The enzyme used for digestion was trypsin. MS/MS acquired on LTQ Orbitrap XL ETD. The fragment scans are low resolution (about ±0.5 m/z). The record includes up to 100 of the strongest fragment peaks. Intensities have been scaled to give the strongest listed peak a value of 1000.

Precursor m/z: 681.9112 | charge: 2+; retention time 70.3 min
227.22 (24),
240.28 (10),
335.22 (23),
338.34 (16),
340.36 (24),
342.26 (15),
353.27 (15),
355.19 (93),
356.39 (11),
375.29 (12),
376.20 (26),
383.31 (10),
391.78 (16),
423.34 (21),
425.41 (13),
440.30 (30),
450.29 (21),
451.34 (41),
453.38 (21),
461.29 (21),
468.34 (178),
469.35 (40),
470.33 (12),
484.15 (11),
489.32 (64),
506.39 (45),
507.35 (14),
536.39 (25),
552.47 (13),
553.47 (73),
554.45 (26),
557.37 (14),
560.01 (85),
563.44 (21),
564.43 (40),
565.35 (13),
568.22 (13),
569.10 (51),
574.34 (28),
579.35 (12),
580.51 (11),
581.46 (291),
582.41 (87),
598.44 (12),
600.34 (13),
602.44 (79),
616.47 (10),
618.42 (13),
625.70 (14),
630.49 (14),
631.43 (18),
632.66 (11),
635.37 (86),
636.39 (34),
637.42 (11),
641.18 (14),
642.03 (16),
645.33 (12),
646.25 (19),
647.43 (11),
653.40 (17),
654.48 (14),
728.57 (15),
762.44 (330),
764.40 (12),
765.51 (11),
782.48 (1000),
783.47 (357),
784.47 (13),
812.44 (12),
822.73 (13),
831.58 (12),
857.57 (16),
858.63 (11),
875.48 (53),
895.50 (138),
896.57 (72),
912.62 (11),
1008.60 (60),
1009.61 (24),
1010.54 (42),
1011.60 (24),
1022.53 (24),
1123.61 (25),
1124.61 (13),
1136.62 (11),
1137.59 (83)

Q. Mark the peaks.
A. 227.22 b2; 355.19 b3; 356.39 b3 iso1; 440.30 a4; 450.29 b4-H2O; 468.34 b4; 469.35 b4 iso1; 553.47 a5; 560.01 y9-H2O^2; 563.44 b5-H2O; 564.43 b5-NH3; 565.35 b5-NH3 iso1; 581.46 b5; 582.41 b5 iso1; 782.48 y6; 783.47 y6 iso1; 895.50 y7; 896.57 y7 iso1

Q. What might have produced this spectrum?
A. LLQLIPSFIYR (near certain, 99%)

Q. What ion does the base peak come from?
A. Ion: y6. m/z: 782.48. Corresponds to the last 6 residues (PSFIYR), charge 1+.